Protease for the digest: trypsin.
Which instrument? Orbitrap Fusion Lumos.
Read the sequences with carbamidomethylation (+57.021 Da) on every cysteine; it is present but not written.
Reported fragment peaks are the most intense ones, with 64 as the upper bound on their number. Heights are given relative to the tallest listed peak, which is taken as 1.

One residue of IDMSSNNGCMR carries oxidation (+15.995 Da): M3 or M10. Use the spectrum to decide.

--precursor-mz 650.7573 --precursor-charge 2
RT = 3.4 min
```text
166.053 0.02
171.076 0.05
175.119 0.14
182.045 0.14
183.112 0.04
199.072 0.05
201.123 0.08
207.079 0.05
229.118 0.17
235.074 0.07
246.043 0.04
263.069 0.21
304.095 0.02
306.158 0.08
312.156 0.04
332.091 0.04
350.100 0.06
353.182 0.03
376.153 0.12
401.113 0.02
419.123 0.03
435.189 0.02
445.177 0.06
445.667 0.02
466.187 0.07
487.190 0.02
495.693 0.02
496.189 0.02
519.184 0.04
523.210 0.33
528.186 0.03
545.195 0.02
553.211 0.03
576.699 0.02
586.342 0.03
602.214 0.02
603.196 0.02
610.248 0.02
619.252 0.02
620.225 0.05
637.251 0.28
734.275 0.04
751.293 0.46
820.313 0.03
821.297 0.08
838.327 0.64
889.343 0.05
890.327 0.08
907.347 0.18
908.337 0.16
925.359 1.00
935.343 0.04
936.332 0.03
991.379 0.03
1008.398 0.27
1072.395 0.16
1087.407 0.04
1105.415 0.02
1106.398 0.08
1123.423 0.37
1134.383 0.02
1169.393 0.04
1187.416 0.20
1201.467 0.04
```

The location is M3: IDM(ox)SSNNGCMR. The signal assigned to y6 at 751.293, y7 at 838.327 and y8 at 925.359 is compatible with M3 and not with M10.

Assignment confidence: 0.99
Interpreted peaks:
175.119: y1
306.158: y2
466.187: y3
523.210: y4
637.251: y5
751.293: y6
838.327: y7
925.359: y8
1072.395: y9
1187.416: y10
229.118: b2
376.153: b3
620.225: y5-NH3
734.275: y6-NH3
820.313: y7-H2O
821.297: y7-NH3
907.347: y8-H2O
908.337: y8-NH3
1008.398: y9-CH4SO
528.186: y9-NH3++
1123.423: y10-CH4SO
312.156: b3-CH4SO
445.177: b4-H2O
201.123: a2
207.079: int. M(ox)S-CO
235.074: int. M(ox)S
263.069: int. DM(ox)
332.091: int. DM(ox)S-H2O
350.100: int. DM(ox)S